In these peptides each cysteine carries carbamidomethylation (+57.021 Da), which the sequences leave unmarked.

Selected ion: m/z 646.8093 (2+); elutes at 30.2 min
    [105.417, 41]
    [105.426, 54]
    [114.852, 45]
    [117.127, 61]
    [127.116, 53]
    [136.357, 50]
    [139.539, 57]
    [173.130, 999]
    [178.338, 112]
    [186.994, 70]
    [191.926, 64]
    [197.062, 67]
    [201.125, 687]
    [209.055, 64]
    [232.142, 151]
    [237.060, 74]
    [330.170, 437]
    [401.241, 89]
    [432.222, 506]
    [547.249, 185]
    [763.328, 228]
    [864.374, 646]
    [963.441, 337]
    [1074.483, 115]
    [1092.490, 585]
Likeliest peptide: TVEVTDTDAEGR
Est. probability: 0.99
PTMs: none | Elemental formula: C51H85N15O24 | Calculated mass: 1291.5892 Da | Error: +11.5 ppm | Bond coverage: 7 of 11 | Measured neutral mass: 1291.604 Da
Peaks accounted for:
| m/z | ion |
|---|---|
| 232.142 | y(2) |
| 432.222 | y(4) |
| 547.249 | y(5) |
| 763.328 | y(7) |
| 864.374 | y(8) |
| 963.441 | y(9) |
| 1092.490 | y(10) |
| 201.125 | b(2) |
| 330.170 | b(3) |
| 1074.483 | y(10)-H2O |
| 173.130 | a(2) |

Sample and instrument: Digest: trypsin. Fragment spectra were generated by HCD and measured on Orbitrap Fusion Lumos.